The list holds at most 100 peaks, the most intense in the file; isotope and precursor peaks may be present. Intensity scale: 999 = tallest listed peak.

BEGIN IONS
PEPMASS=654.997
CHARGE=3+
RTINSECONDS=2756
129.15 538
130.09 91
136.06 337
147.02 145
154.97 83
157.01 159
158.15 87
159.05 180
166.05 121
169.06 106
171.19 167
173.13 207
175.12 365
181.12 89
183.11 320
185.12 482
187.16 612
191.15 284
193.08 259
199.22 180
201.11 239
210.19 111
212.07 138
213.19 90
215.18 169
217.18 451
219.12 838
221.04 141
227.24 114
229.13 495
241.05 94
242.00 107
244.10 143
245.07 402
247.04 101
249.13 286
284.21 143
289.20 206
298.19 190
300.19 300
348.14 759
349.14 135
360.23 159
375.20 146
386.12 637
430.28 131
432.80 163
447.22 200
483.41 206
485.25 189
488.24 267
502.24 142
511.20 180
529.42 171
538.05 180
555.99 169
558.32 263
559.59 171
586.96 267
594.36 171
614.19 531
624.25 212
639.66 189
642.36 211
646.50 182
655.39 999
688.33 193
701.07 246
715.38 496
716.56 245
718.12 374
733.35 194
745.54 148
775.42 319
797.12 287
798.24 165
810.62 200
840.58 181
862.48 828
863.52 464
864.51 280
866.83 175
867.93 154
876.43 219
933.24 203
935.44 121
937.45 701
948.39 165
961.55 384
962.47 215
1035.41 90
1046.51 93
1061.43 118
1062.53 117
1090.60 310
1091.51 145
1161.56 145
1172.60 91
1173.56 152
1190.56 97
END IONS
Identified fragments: 175.12 -> y1 +R; 375.20 -> y3 +AE; 488.24 -> y4 +L; 688.33 -> y6 +AE; 775.42 -> y7 +S; 876.43 -> y8 +T; 1190.56 -> y11 +KEG; 718.12 -> y13^2 +PF; 797.12 -> y15^2 +GT; 229.13 -> b2 +LD; 300.19 -> b3 +A; 529.42 -> b6 +AGT; 511.20 -> b6-18; 201.11 -> a2
What it could be:
#1 LDAAGTPFKEGTSAELAER, high
Modified residues: none; Formula: C84H135N23O31; Cleavages seen: 11 of 18; Taxon: Mycolicibacterium smegmatis; Measured neutral mass: 1961.969 Da; Order taken from the database: L1-D2, G5-T6, P7-F8, K9-G11, A14-E15, A17-E18

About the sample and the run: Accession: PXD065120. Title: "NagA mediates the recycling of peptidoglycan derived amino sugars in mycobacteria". The analysed material came from Mycolicibacterium smegmatis. The proteins had been digested by trypsin. Measured on Orbitrap Fusion. Fragment tolerance: 0.5 m/z.